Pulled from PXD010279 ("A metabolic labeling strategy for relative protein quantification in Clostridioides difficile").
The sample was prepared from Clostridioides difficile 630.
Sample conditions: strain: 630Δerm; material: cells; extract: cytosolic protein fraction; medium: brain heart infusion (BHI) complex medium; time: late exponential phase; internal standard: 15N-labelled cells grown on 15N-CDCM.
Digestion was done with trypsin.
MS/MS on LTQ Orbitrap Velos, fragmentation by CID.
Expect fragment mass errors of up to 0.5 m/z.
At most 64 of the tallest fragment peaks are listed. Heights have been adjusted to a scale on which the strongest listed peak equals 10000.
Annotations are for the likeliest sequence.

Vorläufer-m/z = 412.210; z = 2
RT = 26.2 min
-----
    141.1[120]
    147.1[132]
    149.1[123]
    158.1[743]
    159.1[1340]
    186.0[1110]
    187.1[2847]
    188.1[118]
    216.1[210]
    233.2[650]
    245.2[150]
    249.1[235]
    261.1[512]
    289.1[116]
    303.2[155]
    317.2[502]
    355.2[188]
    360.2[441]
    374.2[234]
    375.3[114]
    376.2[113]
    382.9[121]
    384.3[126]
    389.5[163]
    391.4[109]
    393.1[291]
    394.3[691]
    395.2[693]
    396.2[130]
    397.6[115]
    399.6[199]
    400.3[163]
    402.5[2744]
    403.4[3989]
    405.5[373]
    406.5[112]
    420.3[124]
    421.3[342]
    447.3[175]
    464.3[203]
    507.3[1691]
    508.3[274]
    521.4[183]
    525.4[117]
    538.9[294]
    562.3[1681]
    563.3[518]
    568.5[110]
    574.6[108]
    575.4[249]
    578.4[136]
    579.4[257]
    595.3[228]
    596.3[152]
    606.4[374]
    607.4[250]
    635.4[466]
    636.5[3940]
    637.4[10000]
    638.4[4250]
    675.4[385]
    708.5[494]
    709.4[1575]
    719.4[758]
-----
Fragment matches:
| m/z | ion |
|---|---|
| 261.1 | y2+ +NK |
| 360.2 | y3+ +V |
| 507.3 | y4+ +F |
| 638.4 | y5+ +M |
| 709.4 | y6+ +A |
| 186.0 | b2+ +NA |
| 317.2 | b3+ +M |
| 464.3 | b4+ +F |
| 563.3 | b5+ +V |
| 158.1 | a2+ |
| 403.4 | precursor-H2O++ |
| 508.3 | y4+ iso1 |
Best match: NAMFVNK, 0.99
Modifications: none; Formula: C36H58N10O10S; Cleavages seen: 5 of 6; Protein: Succinate-semialdehyde dehydrogenase (NAD(P)+) (sucD, Q185L7); Species: Clostridioides difficile; Precursor neutral mass: 822.405 Da; Residues whose order the peaks leave open: N6-K7